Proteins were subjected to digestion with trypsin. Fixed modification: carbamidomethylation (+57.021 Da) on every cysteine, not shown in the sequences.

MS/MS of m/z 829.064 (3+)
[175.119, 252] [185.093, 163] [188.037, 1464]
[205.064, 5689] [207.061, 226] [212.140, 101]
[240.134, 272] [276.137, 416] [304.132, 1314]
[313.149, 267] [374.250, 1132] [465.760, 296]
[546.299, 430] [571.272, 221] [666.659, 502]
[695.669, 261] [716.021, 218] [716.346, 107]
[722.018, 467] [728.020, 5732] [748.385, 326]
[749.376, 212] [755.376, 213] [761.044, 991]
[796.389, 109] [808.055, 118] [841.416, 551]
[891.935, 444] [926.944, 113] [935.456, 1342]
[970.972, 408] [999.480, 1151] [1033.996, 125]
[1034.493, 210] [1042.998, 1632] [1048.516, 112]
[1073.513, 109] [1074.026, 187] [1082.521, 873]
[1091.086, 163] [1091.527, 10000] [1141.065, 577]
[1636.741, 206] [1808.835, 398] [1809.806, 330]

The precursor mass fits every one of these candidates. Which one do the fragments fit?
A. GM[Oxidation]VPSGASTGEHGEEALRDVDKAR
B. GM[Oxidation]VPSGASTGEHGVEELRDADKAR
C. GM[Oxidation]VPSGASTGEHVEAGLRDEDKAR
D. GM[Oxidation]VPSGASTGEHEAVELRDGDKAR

D
The matched b and y ions number 13 for A, 13 for B, 13 for C and 15 for D.

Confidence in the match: 99%
Ion assignments: 175.119: y(1), 185.093: internal-PS, 205.064: b(2), 240.134: b(3)-CH4SO, 276.137: a(3), 304.132: b(3), 313.149: internal-PSGA, 374.250: y(3), 465.760: y(8)++, 546.299: y(5), 728.020: y(21)+++, 748.385: y(13)++, 761.044: y(22)+++, 841.416: y(15)++, 891.935: y(16)++, 926.944: y(17)-NH3++, 935.456: y(17)++, 970.972: y(18)++, 999.480: y(19)++, 1033.996: y(20)-H2O++, 1034.493: y(20)-NH3++, 1042.998: y(20)++, 1082.521: y(21)-H2O++, 1091.527: y(21)++, 1141.065: y(22)++